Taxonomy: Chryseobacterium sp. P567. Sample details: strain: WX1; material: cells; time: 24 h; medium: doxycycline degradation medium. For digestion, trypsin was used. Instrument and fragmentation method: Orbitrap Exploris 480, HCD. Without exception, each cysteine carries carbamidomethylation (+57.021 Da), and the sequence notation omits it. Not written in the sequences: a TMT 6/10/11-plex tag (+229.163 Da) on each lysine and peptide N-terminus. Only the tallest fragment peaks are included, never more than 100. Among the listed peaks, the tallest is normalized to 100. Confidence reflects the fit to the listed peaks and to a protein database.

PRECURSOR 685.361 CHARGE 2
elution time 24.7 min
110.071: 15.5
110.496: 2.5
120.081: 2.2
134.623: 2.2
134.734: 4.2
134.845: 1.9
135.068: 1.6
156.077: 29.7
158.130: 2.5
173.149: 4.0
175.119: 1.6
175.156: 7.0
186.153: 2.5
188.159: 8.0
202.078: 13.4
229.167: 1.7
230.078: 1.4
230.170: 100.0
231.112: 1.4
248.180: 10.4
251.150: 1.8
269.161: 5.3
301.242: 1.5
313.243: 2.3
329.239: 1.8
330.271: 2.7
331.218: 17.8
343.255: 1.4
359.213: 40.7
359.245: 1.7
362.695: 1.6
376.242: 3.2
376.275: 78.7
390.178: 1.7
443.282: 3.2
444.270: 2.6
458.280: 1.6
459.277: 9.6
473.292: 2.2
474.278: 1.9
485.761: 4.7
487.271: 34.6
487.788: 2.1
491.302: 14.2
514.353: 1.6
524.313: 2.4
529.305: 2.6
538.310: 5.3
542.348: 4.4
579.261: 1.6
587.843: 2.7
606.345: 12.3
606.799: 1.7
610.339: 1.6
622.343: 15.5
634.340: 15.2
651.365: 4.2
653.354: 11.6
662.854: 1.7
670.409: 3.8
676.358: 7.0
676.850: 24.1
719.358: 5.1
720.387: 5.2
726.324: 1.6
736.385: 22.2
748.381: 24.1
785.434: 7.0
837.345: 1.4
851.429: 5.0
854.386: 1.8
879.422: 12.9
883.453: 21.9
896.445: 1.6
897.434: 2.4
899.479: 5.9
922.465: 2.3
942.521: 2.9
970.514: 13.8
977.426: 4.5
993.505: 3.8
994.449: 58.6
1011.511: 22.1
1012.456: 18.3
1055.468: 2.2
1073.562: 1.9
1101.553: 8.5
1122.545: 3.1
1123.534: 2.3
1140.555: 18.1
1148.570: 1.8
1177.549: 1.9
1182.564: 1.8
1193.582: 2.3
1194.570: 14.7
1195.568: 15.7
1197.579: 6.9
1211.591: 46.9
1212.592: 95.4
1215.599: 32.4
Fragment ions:
| m/z | ion |
|---|---|
| 376.275 | y1 +K |
| 491.302 | y2 +D |
| 622.343 | y3 +M |
| 736.385 | y4 +N |
| 883.453 | y5 +F |
| 1011.511 | y6 +Q |
| 359.213 | b1 +E |
| 487.271 | b2 +Q |
| 634.340 | b3 +F |
| 748.381 | b4 +N |
| 879.422 | b5 +M |
| 994.449 | b6 +D |
| 359.245 | y1-NH3 |
| 473.292 | y2-H2O |
| 474.278 | y2-NH3 |
| 719.358 | y4-NH3 |
| 993.505 | y6-H2O |
| 977.426 | b6-NH3 |
| 331.218 | a1 |
| 459.277 | a2 |
| 606.345 | a3 |
| 720.387 | a4 |
| 851.429 | a5 |
| 676.358 | p-H2O²⁺ |
| 676.850 | p-NH3²⁺ |
| 390.178 | internal-QFN |
| 120.081 | immonium F |
| 230.170 | tag ion |
Best match: EQFNMDK (near certain)
Cleavages seen: 6 of 6; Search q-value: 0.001; Measured neutral mass: 1368.707 Da; Order taken from the database: none